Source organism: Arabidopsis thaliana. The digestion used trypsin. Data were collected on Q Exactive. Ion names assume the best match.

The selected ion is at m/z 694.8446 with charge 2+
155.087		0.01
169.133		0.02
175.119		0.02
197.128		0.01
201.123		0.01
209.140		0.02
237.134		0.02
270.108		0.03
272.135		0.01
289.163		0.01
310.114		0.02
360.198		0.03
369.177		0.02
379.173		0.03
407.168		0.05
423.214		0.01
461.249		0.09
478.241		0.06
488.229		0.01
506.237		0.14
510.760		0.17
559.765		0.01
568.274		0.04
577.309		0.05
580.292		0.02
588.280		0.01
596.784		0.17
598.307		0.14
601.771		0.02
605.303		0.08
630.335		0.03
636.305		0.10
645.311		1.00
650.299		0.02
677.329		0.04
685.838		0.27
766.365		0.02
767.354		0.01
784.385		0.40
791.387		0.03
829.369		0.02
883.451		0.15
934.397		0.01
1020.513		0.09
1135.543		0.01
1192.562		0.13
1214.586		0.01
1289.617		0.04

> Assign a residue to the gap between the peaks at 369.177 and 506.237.
The interval measures 137.060 and matches histidine (H), residue mass 137.059.

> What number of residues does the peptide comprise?
The peptide has 12 residues.

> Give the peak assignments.
mz,ion
175.119,y1 +R
289.163,y2 +N
360.198,y3 +A
461.249,y4 +T
598.307,y5 +H
784.385,y6 +W
883.451,y7 +V
1020.513,y8 +H
510.760,y8^2
1135.543,y9 +D
568.274,y9^2
1192.562,y10 +G
596.784,y10^2
1289.617,y11 +P
645.311,y11^2
197.128,b2 +VP
369.177,b4 +GD
506.237,b5 +H
605.303,b6 +V
791.387,b7 +W
1214.586,b11
272.135,y2-NH3
580.292,y5-H2O
766.365,y6-H2O
767.354,y6-NH3
559.765,y9-NH3^2
636.305,y11-H2O^2
488.229,b5-H2O
169.133,a2
478.241,a5
577.309,a6
685.838,prec-H2O^2
209.140,internal HV-CO
237.134,internal HV
270.108,internal PGD
310.114,internal GDH
407.168,internal PGDH
423.214,internal HVW

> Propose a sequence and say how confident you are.
VPGDHVWHTANR
Probability: 99%
Could also be: none